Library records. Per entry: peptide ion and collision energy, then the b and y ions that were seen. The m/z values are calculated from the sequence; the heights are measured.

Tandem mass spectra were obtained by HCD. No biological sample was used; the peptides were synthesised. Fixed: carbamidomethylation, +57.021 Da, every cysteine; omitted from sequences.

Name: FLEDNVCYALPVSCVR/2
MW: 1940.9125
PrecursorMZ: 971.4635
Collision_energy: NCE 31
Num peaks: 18
175.119 30 y1
261.160 100 b2
390.202 30 b3
434.218 20 y3
505.229 30 b4
521.250 110 y4
619.272 30 b5
717.371 999 y6
718.341 140 b6
830.455 280 y7
901.492 300 y8
1041.435 20 b8
1064.556 280 y9
1112.472 30 b9
1224.586 659 y10
1323.655 120 y11
1437.698 70 y12
1552.725 40 y13

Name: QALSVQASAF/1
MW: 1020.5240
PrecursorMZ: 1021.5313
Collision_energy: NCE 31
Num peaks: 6
200.103 859 b2
313.187 999 b3
400.219 430 b4
499.287 440 b5
523.251 230 y5
627.346 210 b6

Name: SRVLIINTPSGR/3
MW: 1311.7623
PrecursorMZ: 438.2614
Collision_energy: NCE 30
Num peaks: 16
175.119 120 y1
208.616 190 y4++
232.140 120 y2
244.140 20 b2
259.140 40 y5++
319.172 150 y3
343.209 40 b3
416.225 899 y4
449.279 10 b8++
456.293 370 b4
517.273 180 y5
569.377 999 b5
631.316 280 y6
682.461 270 b6
744.400 40 y7
796.504 240 b7

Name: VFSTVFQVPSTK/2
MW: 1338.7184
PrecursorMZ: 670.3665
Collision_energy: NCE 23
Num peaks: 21
147.113 30 y1
247.144 480 b2
334.176 120 b3
335.193 40 y3
432.245 759 y4
435.224 110 b4
453.258 20 y8++
503.782 10 y9++
531.314 170 y5
534.292 210 b5
547.298 120 y10++
620.832 100 y11++
659.372 200 y6
681.361 30 b6
806.441 999 y7
809.419 80 b7
905.509 260 y8
908.488 180 b8
1006.557 200 y9
1093.589 849 y10
1240.657 40 y11

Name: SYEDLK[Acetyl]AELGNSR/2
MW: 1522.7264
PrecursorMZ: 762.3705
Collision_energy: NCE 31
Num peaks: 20
175.119 40 y1
251.103 270 b2
262.151 50 y2
376.194 50 y3
380.145 60 b3
433.215 310 y4
458.746 40 y8++
495.172 190 b4
515.288 10 y9++
546.299 290 y5
608.256 70 b5
675.342 390 y6
746.379 999 y7
778.362 30 b6
849.399 20 b7
916.485 749 y8
978.441 10 b8
1029.569 220 y9
1144.596 350 y10
1273.638 200 y11

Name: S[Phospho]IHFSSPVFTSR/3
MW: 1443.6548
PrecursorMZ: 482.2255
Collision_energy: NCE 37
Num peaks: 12
175.119 220 y1
255.637 20 y4++
262.151 100 y2
353.698 10 y6++
363.199 320 y3
418.149 80 b3
510.267 999 y4
565.217 50 b4
609.336 170 y5
652.249 30 b5
706.388 60 y6
739.281 150 b6

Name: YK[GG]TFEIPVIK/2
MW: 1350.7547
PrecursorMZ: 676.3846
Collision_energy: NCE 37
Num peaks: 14
147.113 230 y1
260.197 380 y2
359.265 40 y3
406.208 110 b2
456.318 999 y4
507.256 90 b3
569.402 110 y5
594.853 20 y9++
698.445 50 y6
783.367 100 b5
845.513 130 y7
896.451 180 b6
946.561 260 y8
1092.572 30 b8

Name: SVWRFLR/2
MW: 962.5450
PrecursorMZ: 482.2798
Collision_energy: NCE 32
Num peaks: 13
175.119 999 y1
187.108 389 b2
288.203 92 y2
296.190 37 y4++
373.187 37 b3
389.230 204 y5++
435.271 370 y3
438.764 55 y6++
529.288 222 b4
591.373 37 y4
676.357 240 b5
777.452 74 y5
789.441 462 b6

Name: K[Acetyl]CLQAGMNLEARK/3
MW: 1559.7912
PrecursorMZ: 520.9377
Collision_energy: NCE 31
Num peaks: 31
147.113 60 y1
252.150 10 y4++
286.647 210 b4++
303.214 40 y2
308.692 160 y5++
322.165 290 b5++
331.143 430 b2
350.676 170 b6++
365.714 240 y6++
374.251 470 y3
431.234 120 y7++
444.228 260 b3
459.745 190 y8++
473.218 90 b8++
495.263 290 y9++
503.294 999 y4
529.760 80 b9++
559.293 280 y10++
572.286 569 b4
615.835 799 y11++
616.378 679 y5
643.323 180 b5
695.850 529 y12++
700.345 719 b6
730.421 959 y6
831.385 150 b7
861.461 230 y7
918.483 360 y8
945.428 120 b8
989.520 480 y9
1117.578 90 y10